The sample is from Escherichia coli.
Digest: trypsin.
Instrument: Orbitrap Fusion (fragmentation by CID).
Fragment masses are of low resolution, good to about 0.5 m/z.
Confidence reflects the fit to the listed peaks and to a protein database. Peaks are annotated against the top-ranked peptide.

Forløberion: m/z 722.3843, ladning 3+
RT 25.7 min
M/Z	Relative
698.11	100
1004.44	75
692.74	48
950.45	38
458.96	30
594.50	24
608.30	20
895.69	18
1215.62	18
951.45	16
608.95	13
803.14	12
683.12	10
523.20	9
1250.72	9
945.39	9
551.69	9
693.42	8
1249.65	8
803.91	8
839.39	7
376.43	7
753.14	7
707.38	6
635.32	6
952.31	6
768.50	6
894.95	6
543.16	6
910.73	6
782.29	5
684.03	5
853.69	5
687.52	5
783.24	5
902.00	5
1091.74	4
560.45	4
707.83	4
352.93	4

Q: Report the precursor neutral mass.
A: 2164.131 Da [(m/z − 1.00728) × 3].

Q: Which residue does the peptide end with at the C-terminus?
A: Lysine, symbol K.

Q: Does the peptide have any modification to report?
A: Yes, it carries a TMT 6/10/11-plex tag on the N-terminus, carbamidomethylation on C1, carbamidomethylation on C13 and a TMT 6/10/11-plex tag on K15.

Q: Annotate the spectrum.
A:
782.29	y4+
950.45	y6+ +PA
1249.65	y9+ +EGI
352.93	b4++
458.96	b6++ +PD
551.69	b8++ +EG
1215.62	b9+ +I
608.30	b9++
692.74	b11++ +PA
895.69	b14++ +VC(+57.02)F
523.20	y2+ or b7++
683.12	y10++ or y3+
951.45	y6+ isotope

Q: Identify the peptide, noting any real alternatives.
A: (+229.16)-C(+57.02)TGRPDEGIPAVC(+57.02)FK(+229.16)
Match probability: 0.99

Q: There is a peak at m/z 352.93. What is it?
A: The identity of the m/z 352.93 peak is b4++: the first 4 residues (CTGR), charge 2+.